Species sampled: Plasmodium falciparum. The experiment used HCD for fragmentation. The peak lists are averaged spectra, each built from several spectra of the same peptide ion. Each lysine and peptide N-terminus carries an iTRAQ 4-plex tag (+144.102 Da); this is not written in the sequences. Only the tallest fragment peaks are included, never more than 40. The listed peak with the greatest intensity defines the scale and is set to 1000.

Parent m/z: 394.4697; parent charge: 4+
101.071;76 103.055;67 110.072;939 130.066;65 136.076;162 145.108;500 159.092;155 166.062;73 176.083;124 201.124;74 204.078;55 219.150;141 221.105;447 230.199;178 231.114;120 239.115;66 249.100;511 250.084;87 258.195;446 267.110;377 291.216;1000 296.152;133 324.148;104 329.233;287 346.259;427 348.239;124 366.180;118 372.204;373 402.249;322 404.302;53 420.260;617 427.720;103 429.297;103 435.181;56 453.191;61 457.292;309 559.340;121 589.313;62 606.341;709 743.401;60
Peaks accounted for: 291.22 = y1, 110.07 = Imm-H, 606.34 = y3, 420.26 = y2, 249.10 = internal EH-H2O, 145.11 = intact tag, 258.20 = b1, 267.11 = internal EH, 372.20 = y4++, 402.25 = y2-H2O, 457.29 = b3, 329.23 = b2, 230.20 = a1, 159.09 = Imm-W, 296.15 = internal HW-CO, 366.18 = internal VEH, 324.15 = internal HW, 427.72 = y5-H2O++, 429.30 = a3, 101.07 = Imm-Q, 239.12 = internal EH-CO, 589.31 = y3-NH3, 453.19 = internal EHW, 743.40 = y4, 435.18 = internal EHW-H2O
Putative peptide: LAQFVEHWEK
Match confidence: 99%
PTMs: only the fixed ones; Cleavages seen: 7 of 9